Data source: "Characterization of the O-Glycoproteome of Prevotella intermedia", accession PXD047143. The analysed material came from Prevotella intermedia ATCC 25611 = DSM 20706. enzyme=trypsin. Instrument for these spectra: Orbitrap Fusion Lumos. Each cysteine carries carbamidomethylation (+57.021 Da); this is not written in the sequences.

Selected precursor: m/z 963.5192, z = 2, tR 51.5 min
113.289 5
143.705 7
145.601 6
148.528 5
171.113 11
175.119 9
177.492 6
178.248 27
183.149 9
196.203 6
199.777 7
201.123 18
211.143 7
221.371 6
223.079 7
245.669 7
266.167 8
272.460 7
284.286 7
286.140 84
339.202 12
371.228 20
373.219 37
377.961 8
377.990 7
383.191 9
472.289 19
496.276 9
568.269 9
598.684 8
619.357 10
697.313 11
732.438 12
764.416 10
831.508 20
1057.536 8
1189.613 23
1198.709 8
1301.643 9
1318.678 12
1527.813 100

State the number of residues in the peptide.
17 residues.

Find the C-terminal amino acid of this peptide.
Arginine (R)

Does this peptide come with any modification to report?
Modifications to report: none.

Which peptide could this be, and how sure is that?
VADIPLQNEDVLFVPTR
Match probability: 0.99

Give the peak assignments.
175.119 → y1
373.219 → y3
472.289 → y4
619.357 → y5
732.438 → y6
831.508 → y7
1189.613 → y10
1527.813 → y13
764.416 → y13++
171.113 → b2
286.140 → b3
496.276 → b5
183.149 → internal IP-CO
211.143 → internal IP
339.202 → internal PLQ
697.313 → internal PLQNED

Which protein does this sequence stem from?
Polysaccharide biosynthesis/export protein (PIOMA14_I_0091, A0A0S3UGE9), residues 514 to 530 (not unique: other genes encoding it, 8).

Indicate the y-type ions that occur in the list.
y1, y3, y4, y5, y6, y7, y10 and y13.

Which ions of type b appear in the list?
b2, b3 and b5.

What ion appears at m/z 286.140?
The m/z 286.140 peak is b3, meaning the first 3 residues (VAD), charge 1+.